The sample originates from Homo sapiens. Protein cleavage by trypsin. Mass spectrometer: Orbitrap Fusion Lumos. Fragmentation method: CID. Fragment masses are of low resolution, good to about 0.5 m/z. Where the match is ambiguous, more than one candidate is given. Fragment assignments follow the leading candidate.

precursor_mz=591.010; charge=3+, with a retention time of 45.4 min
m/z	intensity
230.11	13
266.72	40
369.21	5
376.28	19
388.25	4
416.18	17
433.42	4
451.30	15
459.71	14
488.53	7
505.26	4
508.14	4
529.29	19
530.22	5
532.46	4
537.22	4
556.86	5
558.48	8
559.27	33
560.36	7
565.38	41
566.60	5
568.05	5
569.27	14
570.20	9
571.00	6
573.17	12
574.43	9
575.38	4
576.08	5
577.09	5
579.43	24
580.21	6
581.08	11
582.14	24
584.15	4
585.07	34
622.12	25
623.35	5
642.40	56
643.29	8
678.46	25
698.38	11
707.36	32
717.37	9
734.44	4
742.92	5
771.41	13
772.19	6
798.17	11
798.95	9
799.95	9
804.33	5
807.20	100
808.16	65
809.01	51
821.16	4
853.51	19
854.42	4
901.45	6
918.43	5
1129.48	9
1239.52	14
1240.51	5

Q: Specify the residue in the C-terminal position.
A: Lysine [K].

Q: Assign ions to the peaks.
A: 266.72 is y2++ | 376.28 is y1+ | 388.25 is a2+ | 416.18 is b2+ | 459.71 is y6++ | 529.29 is b3+ | 530.22 is b3+ isotope | 532.46 is y2+ | 565.38 is y8++ | 585.07 is parent-H2O+++ | 622.12 is y9++ | 642.40 is b4+ | 643.29 is b4+ isotope | 678.46 is y10++ | 698.38 is b11++ | 717.37 is y4-NH3+ | 734.44 is y4+ | 742.92 is y11++ | 853.51 is b6+ | 854.42 is b6+ isotope | 901.45 is y6-NH3+ | 918.43 is y6+ | 1129.48 is y8+ | 1239.52 is b10+ | 1240.51 is b10+ isotope

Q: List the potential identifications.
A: [+229.1629]-GELLPNPSSDRK[+229.1629]
Chance of being right: 99%

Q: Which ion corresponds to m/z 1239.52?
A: For m/z 1239.52, the assignment is b10+: the first 10 residues (GELLPNPSSD), charge 1+.